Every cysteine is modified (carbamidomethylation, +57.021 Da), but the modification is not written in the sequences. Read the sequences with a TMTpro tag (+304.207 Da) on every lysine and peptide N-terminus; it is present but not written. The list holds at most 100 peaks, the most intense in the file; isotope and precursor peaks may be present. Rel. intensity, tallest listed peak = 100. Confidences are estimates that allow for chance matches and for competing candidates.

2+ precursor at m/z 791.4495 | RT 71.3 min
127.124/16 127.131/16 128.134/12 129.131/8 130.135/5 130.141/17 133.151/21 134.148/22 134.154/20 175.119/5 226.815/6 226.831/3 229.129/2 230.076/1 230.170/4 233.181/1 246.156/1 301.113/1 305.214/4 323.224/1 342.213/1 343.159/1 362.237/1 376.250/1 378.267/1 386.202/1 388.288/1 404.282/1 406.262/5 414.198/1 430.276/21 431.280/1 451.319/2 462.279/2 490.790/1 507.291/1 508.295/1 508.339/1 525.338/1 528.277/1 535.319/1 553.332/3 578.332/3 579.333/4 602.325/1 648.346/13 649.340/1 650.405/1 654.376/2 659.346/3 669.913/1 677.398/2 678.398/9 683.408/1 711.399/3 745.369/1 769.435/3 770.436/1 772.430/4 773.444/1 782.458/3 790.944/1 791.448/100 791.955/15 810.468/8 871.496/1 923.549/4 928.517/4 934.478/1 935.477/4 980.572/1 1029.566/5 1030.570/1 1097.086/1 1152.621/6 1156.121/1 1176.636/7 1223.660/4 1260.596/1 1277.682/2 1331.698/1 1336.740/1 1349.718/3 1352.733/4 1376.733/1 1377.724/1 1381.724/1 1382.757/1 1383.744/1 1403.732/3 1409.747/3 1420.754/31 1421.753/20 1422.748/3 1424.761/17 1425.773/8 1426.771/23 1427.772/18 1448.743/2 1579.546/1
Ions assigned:
m/z 175.12: y1+
m/z 246.16: y2+
m/z 430.28: y4+
m/z 602.33: y6+
m/z 659.35: y7+
m/z 772.43: y8+
m/z 871.50: y9+
m/z 928.52: y10+
m/z 1029.57: y11+
m/z 1176.64: y12+
m/z 406.26: b1+
m/z 553.33: b2+
m/z 654.38: b3+
m/z 711.40: b4+
m/z 810.47: b5+
m/z 923.55: b6+
m/z 980.57: b7+
m/z 1152.62: b9+
m/z 1223.66: b10+
m/z 1336.74: b11+
m/z 229.13: y2-NH3+
m/z 342.21: y3-NH3+
m/z 528.28: y5-NH3+
m/z 535.32: b2-H2O+
m/z 378.27: a1+
m/z 525.34: a2+
m/z 683.41: a4+
m/z 791.45: prec++
m/z 230.08: int. GGD
m/z 301.11: int. GGDA
m/z 343.16: int. LGGD
m/z 305.21: whole tag
m/z 127.12: reporter
m/z 127.13: reporter
m/z 128.13: reporter
m/z 129.13: reporter
m/z 130.14: reporter
m/z 130.14: reporter
m/z 133.15: reporter
m/z 134.15: reporter
m/z 134.15: reporter
m/z 431.28: y4+ isotope
m/z 791.96: prec++ isotope
m/z 1030.57: y11+ isotope
Match: TFTGVLGGDAIAR
P(correct): 99%
Mods: only the fixed ones | Theoretical neutral mass: 1580.8847 Da | Intensity explained: 62% | Backbone bonds with an ion: 11 of 12 | Precursor neutral mass: 1580.884 Da

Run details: Enzymatic digestion was performed using trypsin. Acquired on Orbitrap Fusion Lumos.